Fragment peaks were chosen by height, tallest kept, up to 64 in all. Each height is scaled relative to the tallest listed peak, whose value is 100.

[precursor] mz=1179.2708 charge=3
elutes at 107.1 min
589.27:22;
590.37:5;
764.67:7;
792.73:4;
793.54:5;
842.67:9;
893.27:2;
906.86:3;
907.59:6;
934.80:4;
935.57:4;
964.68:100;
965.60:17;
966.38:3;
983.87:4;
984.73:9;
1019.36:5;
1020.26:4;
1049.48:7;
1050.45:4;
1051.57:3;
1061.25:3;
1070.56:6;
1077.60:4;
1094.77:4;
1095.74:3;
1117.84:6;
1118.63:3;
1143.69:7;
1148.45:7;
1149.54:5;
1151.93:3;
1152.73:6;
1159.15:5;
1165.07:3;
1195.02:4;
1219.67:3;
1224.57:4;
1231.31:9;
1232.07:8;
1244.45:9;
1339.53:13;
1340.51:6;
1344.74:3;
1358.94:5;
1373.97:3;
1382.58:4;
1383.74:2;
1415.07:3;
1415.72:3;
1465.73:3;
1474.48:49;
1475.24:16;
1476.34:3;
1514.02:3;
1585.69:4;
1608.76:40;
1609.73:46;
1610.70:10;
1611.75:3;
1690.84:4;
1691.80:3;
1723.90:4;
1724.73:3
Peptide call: [TMT6plex]-IMDPYK[TMT6plex]ASYGVEDPEYAVTQLAQTTMR, probability 0.99
Mods: a TMT 6/10/11-plex tag on the N-terminus and a TMT 6/10/11-plex tag on K6 | Elemental formula: C151[13C]8H249N35[15N]2O49S2 | Calculated monoisotopic mass: 3534.7780 Da | Share of listed intensity explained: 58% | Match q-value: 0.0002 | From protein: Stomatin-like protein 2, mitochondrial (Stoml2, Q99JB2) | Position in protein: 109-135 | Protein's organism: Mus musculus | Observed mass: 3534.791 Da | Residues whose order the peaks leave open: I1-D3, P4-V11, P14-E15, T19-R27
Assigned peaks:
589.27 → b(3)
590.37 → b(3) isotope
842.67 → b(11)++
964.68 → b(13)++
1049.48 → y(9)
1050.45 → y(9) isotope
1148.45 → y(10)
1149.54 → y(10) isotope
1159.15 → b(16)++
1219.67 → y(11)
1244.45 → b(18)++
1382.58 → y(12)
1383.74 → y(12) isotope
1474.48 → y(24)++
1608.76 → y(14)
1609.73 → y(14) isotope
1723.90 → y(15)
1724.73 → y(15) isotope

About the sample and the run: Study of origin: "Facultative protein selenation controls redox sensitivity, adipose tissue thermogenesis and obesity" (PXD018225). Sampled organism(s): Mus musculus. Tissue homogenized with TCEP and iodoacetamide or NEM alkylation, LysC/trypsin digestion, C18 SPE; nanoLC C18 180 min gradient, data-dependent MS/MS on Orbitrap (Fusion/Velos), some experiments with TMT SPS-MS3 quantitation. Protease: trypsin. Spectra from LTQ Orbitrap Velos, fragmentation method CID. Expect fragment mass errors of up to 0.5 m/z.